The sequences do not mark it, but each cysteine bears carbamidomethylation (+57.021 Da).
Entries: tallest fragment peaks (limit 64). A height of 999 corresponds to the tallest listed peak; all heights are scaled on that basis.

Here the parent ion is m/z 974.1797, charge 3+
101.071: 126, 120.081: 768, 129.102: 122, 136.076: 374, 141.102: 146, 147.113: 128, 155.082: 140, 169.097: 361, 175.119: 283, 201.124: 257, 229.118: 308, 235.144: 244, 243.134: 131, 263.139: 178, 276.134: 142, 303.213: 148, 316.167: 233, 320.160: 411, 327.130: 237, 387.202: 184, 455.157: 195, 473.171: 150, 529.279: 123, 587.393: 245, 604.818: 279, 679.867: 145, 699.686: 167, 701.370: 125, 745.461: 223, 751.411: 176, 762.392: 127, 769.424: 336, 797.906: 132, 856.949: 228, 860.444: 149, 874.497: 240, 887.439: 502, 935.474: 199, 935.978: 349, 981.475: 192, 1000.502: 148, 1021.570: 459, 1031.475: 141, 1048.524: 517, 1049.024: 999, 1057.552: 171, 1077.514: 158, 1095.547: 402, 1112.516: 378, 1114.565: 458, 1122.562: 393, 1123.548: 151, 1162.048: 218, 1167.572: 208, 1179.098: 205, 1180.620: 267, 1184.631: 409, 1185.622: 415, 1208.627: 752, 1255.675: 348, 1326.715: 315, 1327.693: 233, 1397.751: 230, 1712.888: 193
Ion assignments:
- y1, 175.119
- y2, 303.213
- y6, 745.461
- y7, 874.497
- y8, 1021.570
- y9, 1184.631
- y10, 1255.675
- y11, 1326.715
- y12, 1397.751
- y15, 1712.888
- y15²⁺, 856.949
- b2, 243.134
- b6, 769.424
- b9, 1095.547
- b10, 1208.627
- b10²⁺, 604.818
- b13²⁺, 762.392
- b14²⁺, 797.906
- b6-H2O, 751.411
- b9-H2O, 1077.514
- b12-H2O²⁺, 679.867
- b16-NH3²⁺, 860.444
- b20-NH3²⁺, 1123.548
- internal-PA-CO, 141.102
- internal-PA, 169.097
- internal-SL, 201.124
- internal-PAF, 316.167
- internal-PDN, 327.130
- internal-PAFA, 387.202
- internal-PAFAAA, 529.279
- imm(Q), 101.071
- imm(F), 120.081
- imm(Y), 136.076
First choice: EILREQPDNIPAFAAAYFESLLEKR
P(correct): 0.99
Modified residues: none
Chemical formula: C133H206N34O40
Monoisotopic mass: 2919.5131 Da
Precursor error: +1.4 ppm
Share of listed intensity explained: 51%
Protein's organism: Homo sapiens
Residues whose order the peaks leave open: E1-I2, L3-Q6, P7-N9, P11-F13, S20-E23

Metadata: The analysed material came from Homo sapiens. Sample conditions: material: ejaculated spermatozoa. The enzyme used for digestion was trypsin. Spectra were acquired by HCD fragmentation.